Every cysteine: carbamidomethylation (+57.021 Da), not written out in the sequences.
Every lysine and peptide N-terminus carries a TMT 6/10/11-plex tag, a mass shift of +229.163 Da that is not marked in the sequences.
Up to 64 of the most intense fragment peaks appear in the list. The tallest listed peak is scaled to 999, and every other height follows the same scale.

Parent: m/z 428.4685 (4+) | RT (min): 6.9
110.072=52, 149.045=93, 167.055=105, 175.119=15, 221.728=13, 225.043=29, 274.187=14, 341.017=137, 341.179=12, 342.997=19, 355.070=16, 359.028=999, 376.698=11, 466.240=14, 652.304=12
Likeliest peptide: HEQGAVHAADGYAR (prob. 0.90)
Modifications: only the fixed ones; Molecular formula: C70[13C]4H112N23[15N]O23; Calculated monoisotopic mass: 1709.8437 Da; Mass error: +0.7 ppm; Matched intensity: 8%; Protein: Acetolactate synthase (ilvB, A0A6P1ZJL3); Residues: 48-61; Organism: Oceanidesulfovibrio marinus
Interpreted peaks: 110.072 is Imm-H; 175.119 is y1; 341.179 is b4^2; 376.698 is b5^2; 466.240 is y4; 652.304 is y6

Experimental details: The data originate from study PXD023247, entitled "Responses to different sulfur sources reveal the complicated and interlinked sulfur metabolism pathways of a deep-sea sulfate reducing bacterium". Sampled organism(s): Oceanidesulfovibrio marinus. The sample: run type: fraction series; strain: CS1; material: cells. Peptides were generated by digestion with trypsin. MS/MS on Q Exactive Plus, fragmentation by HCD.